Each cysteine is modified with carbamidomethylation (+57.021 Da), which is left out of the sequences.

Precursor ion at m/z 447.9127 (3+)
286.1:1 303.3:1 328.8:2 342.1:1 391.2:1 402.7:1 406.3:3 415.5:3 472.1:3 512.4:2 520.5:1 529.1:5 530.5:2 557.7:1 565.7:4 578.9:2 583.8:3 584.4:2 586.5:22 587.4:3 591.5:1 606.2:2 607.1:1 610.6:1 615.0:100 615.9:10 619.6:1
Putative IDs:
  IGDEGRLAVHFK (0.80)
  another sequence or form (0.20)
Measured neutral mass: 1340.716 Da
Peak labels:
mz,ion
415.5,b4
472.1,b5
529.1,y9^2
586.5,y10^2
615.0,y11^2

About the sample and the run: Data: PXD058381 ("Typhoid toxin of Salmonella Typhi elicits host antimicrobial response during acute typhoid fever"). Source species: Homo sapiens. The sample: material: blood plasma, immunodepleted of 14 abundant proteins. Protease for the digest: trypsin. How were the spectra acquired? On LTQ Orbitrap Elite, using CID. Expect fragment mass errors of up to 0.5 m/z.